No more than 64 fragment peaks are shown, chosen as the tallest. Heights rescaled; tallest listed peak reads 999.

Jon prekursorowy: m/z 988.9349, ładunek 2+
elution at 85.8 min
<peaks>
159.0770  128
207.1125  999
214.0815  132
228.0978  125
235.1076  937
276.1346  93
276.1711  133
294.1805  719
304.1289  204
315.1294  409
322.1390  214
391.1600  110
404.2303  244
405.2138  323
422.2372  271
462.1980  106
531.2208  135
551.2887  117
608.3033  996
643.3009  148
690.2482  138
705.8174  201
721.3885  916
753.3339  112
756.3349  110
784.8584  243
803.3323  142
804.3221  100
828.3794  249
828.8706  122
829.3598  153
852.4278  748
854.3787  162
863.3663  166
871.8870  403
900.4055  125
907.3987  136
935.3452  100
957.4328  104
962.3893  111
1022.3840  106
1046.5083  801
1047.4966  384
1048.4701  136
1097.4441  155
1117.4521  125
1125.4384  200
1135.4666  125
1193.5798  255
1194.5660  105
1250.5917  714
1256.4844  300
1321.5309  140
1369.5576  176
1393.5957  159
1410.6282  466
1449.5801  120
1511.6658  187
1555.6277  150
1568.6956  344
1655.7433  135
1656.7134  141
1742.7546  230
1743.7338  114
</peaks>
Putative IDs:
* YASSGTC(+57.02)GFGHMLGEQFK: very high
Molecular formula: C86H125N23O27S2 | Calculated mass: 1975.8557 Da | Cleavages seen: 15 of 17 | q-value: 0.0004 | Protein match: Extra-cytoplasmic Solute Receptor protein (bug, Q1LR19) | Observed mass: 1975.855 Da | Termini: one end was not made by the enzyme
Annotation: y2 = 294.1805, y3 = 422.2372, y4 = 551.2887, y5 = 608.3033, y6 = 721.3885, y7 = 852.4278, y9 = 1046.5083, y10 = 1193.5798, y11 = 1250.5917, y12 = 1410.6282, y12++ = 705.8174, y13 = 1511.6658, y13++ = 756.3349, y14 = 1568.6956, y14++ = 784.8584, y15 = 1655.7433, y15++ = 828.3794, y16 = 1742.7546, y16++ = 871.8870, y17++ = 907.3987, b2 = 235.1076, b3 = 322.1390, b11 = 1125.4384, b12 = 1256.4844, b13 = 1369.5576, b15 = 1555.6277, y2-H2O = 276.1711, y3-H2O = 404.2303, y3-NH3 = 405.2138, y12-NH3 = 1393.5957, y16-NH3++ = 863.3663, b3-H2O = 304.1289, b4-H2O = 391.1600, a2 = 207.1125, a11 = 1097.4441, AS internal = 159.0770, QF internal = 276.1346, GEQ internal = 315.1294, GEQF internal = 462.1980

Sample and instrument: Species: Cupriavidus metallidurans CH34. Experimental condition: medium: Tris-buffered mineral salt medium with sodium gluconate. The peptides result from digestion with trypsin. Spectra were recorded on Orbitrap Exploris 480 using HCD fragmentation.